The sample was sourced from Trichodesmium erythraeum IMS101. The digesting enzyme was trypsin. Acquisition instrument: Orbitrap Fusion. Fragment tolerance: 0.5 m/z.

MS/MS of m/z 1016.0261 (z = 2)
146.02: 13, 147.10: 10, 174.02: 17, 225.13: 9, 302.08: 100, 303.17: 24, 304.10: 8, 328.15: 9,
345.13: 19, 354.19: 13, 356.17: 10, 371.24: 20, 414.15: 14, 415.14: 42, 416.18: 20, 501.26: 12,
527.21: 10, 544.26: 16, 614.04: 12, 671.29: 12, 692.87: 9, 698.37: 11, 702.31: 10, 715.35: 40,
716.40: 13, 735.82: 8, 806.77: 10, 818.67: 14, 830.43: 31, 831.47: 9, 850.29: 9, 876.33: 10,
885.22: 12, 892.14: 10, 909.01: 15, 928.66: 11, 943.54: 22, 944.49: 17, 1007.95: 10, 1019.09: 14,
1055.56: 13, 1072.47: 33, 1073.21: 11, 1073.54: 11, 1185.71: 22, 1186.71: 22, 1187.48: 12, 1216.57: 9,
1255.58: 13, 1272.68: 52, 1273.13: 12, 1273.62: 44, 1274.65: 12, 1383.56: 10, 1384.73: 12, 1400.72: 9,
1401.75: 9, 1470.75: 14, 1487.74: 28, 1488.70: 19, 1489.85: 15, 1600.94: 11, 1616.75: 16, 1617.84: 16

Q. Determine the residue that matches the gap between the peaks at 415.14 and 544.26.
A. Subtraction gives 129.12, which matches the residue mass of glutamate (E) (129.04).

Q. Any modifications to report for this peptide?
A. Yes. Modification(s): acetylation on the N-terminus.

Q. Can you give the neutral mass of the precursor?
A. Mass (neutral) 2030.038 Da, computed as (m/z − 1.00728) × 2.

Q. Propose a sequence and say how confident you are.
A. (ac)-MQLESQSLELDTLRPTK - 0.99

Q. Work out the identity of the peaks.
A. 146.02 (a1), 147.10 (y1), 174.02 (b1), 302.08 (b2), 328.15 (y3-17), 345.13 (y3), 415.14 (b3), 501.26 (y4), 527.21 (b4-17), 544.26 (b4), 698.37 (y6-17), 715.35 (y6), 716.40 (y6 13C), 830.43 (y7), 831.47 (y7 13C), 943.54 (y8), 944.49 (y8 13C), 1055.56 (y9-17), 1072.47 (y9), 1185.71 (y10), 1272.68 (y11), 1400.72 (y12), 1401.75 (y12 13C), 1470.75 (y13-17), 1487.74 (y13), 1488.70 (y13 13C), 1616.75 (y14), 1617.84 (y14 13C)